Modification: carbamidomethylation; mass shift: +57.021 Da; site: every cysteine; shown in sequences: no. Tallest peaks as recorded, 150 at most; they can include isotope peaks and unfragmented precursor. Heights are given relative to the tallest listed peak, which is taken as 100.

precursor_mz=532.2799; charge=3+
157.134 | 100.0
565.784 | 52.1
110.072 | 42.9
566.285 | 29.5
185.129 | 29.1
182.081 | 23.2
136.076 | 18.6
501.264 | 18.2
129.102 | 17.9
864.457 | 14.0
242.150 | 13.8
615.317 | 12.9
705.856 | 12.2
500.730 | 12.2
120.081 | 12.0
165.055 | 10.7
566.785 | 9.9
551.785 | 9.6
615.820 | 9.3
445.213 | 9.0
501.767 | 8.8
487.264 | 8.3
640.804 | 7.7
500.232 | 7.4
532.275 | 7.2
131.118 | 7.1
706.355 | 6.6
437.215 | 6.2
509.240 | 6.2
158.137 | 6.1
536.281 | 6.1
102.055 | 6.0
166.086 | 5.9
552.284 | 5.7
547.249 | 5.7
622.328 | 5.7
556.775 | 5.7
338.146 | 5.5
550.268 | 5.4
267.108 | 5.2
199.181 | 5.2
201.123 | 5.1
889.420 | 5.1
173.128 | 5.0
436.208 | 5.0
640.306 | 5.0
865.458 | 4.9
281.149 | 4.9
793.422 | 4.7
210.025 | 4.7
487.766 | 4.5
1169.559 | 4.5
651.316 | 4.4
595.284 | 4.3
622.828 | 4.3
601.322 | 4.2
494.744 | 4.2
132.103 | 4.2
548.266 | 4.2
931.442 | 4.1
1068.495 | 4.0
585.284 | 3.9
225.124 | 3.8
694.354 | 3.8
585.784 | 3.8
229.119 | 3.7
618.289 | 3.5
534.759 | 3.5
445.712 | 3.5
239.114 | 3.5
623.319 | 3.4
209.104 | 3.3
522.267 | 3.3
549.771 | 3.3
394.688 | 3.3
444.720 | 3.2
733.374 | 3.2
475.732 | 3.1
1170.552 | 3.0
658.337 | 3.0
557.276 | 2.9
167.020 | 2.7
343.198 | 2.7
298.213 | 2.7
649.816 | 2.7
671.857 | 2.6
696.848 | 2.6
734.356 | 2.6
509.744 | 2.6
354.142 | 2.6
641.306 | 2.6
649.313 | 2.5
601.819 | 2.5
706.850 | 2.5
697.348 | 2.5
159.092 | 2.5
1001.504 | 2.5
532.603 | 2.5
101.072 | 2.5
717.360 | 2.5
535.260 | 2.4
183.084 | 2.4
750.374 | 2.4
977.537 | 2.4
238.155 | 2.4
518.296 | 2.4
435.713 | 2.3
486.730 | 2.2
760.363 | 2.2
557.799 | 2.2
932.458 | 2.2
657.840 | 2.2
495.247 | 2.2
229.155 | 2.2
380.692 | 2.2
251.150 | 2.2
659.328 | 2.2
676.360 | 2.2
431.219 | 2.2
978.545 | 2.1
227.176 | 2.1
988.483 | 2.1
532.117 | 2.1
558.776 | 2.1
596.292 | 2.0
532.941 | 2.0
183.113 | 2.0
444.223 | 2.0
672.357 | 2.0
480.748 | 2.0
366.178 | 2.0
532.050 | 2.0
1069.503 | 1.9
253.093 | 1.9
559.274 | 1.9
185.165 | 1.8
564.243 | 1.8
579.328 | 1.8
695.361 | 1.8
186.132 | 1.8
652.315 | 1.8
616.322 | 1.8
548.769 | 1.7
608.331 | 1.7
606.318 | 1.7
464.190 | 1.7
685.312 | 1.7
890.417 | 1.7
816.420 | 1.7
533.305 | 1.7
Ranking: {"ALLQTHDVVAHEVY": 0.99}
Modifications: none; Formula: C72H111N19O22; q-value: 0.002; Protein match: Peripheral plasma membrane protein CASK (CASK, O14936); Location: 439-452; Measured neutral mass: 1593.818 Da
Fragment ions:
182.081,y1
281.149,y2
547.249,y4
618.289,y5
717.360,y6
816.420,y7
534.759,y9++
1169.559,y10
585.284,y10++
649.313,y11++
705.856,y12++
185.129,b2
298.213,b3
977.537,b9
657.840,b12++
640.306,y11-H2O++
640.804,y11-NH3++
696.848,y12-H2O++
157.134,a2
532.275,prec+++
199.181,internal-LL-CO
201.123,internal-EV-CO
209.104,internal-AH
227.176,internal-LL
229.119,internal-EV
239.114,internal-TH
242.150,internal-LQ
253.093,internal-HD
267.108,internal-HE
338.146,internal-AHE
343.198,internal-LQT
354.142,internal-THD
366.178,internal-HEV
437.215,internal-VAHE
101.072,Q immonium
102.055,E immonium
110.072,H immonium
136.076,Y immonium
158.137,a2 isotope
183.084,y1 isotope
186.132,b2 isotope
535.260,y9++ isotope
585.784,y10++ isotope
641.306,y11-NH3++ isotope
649.816,y11++ isotope
658.337,b12++ isotope
697.348,y12-H2O++ isotope
706.355,y12++ isotope
706.850,y12++ 2nd isotope
978.545,b9 isotope
1170.552,y10 isotope

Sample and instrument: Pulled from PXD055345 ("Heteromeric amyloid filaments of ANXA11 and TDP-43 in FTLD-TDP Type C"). The sample originates from Homo sapiens. Sample details: material: prefrontal cortex, sarkosyl-insoluble filament extract; clinical group: FTLD-TDP type C; extract: sarkosyl-insoluble, chymotrypsin digest; fraction: 3. The proteins underwent chymotrypsin digestion. Instrument: Q Exactive Plus (fragmentation by HCD).